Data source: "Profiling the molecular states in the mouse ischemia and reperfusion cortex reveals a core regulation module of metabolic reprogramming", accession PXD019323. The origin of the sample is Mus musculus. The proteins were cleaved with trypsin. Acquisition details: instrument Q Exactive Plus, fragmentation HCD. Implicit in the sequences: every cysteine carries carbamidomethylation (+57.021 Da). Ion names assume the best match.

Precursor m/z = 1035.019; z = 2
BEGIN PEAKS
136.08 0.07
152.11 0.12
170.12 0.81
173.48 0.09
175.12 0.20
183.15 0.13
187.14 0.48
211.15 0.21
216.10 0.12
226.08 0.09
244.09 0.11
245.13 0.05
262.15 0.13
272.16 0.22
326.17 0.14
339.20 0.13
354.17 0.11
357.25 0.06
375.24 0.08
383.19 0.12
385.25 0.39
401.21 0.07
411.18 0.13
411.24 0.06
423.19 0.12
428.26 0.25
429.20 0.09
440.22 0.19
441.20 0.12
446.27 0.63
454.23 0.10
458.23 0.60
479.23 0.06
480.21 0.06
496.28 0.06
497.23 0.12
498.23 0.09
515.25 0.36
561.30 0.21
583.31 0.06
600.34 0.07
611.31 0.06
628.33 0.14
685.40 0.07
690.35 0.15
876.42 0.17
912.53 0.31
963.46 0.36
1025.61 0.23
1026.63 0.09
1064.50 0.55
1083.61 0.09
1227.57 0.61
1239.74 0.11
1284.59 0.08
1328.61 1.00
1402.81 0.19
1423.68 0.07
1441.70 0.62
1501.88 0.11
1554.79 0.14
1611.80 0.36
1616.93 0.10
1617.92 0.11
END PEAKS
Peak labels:
1328.61 → y11
446.27 → y4
1441.70 → y12
1227.57 → y10
458.23 → b3
1064.50 → y9
385.25 → int. K[+86.0368]GL
515.25 → b4
963.46 → y8
1611.80 → y14
428.26 → y4-H2O
272.16 → int. K[+86.0368]G
561.30 → y5
175.12 → y1
440.22 → b3-H2O
876.42 → y7
690.35 → y6
628.33 → b5
1554.79 → y13
262.15 → y2
441.20 → b3-NH3
383.19 → int. EK[+86.0368]G-H2O
216.10 → a2
497.23 → b4-H2O
244.09 → b2
429.20 → int. EDAL
226.08 → b2-H2O
375.24 → y3
1423.68 → y12-H2O
600.34 → a5
401.21 → int. EK[+86.0368]G
136.08 → imm(Y)
611.31 → b5-NH3
245.13 → y2-NH3
Peptide call: NEK[+86.0368]GLLTYTSWEDALSR (90%)
Chemical formula: C91H141N23O32 | Theoretical neutral mass: 2068.0113 Da | Explained intensity: 65% | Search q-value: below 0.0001 | Protein match: NADH-ubiquinone oxidoreductase 75 kDa subunit, mitochondrial (Ndufs1, Q91VD9) | Precursor neutral mass: 2068.023 Da